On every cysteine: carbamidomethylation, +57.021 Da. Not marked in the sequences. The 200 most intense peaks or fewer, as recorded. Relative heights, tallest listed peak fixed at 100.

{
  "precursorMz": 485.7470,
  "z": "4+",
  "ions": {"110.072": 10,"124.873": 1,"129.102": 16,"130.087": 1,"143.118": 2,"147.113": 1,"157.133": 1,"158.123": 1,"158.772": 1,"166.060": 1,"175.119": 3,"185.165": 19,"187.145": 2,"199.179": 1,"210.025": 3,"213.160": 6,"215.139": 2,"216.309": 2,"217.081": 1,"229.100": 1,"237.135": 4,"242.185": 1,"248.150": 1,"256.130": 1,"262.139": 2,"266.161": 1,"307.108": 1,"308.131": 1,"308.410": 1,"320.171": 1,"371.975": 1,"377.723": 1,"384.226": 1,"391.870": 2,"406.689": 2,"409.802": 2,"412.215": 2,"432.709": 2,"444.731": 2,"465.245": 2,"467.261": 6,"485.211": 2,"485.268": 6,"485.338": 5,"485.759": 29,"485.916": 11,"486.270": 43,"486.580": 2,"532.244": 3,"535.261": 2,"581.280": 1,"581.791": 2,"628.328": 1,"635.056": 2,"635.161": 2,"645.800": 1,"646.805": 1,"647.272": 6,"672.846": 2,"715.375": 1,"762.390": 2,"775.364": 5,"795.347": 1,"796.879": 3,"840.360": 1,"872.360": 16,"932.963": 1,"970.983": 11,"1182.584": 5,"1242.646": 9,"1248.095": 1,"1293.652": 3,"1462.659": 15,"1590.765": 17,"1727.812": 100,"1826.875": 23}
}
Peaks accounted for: 175.119: y1+ +R, 532.244: y4+ +NNE, 647.272: y5+ +D, 775.364: y6+ +K, 444.731: y7++ +L, 581.280: y9++ +CI, 645.800: y10++ +E, 1462.659: y12+ +GD, 1590.765: y13+ +K, 1727.812: y14+ +H, 432.709: y14++++, 1826.875: y15+ +V, 213.160: b2+ +IV, 762.390: b7-NH3+, 185.165: a2+, 237.135: VH internal, 242.185: LK internal, 266.161: HK internal, 110.072: imm. H
Candidate: IVHKGDECILKDNNER 99%
Modifications: only the fixed ones
Formula: C80H134N26O28S
Calculated monoisotopic mass: 1938.9582 Da
Error: +0.4 ppm
Share of listed intensity explained: 50%
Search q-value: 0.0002
Protein: Desmoplakin (DSP, P15924)
Position in protein: 475-490
Precursor neutral mass: 1938.959 Da

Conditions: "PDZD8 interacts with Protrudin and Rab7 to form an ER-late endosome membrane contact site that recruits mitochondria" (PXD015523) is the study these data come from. The sample material stems from Homo sapiens. Sample conditions: strain: HCT116; material: cells; treatment: DSP crosslinking; extract: immunoprecipitation, on-bead tryptic digest. Cleaved with trypsin. The mass spectrometer used for acquisition was Q Exactive Plus. Fragment m/z values are singly charged equivalents where a charge could be assigned, and as recorded otherwise.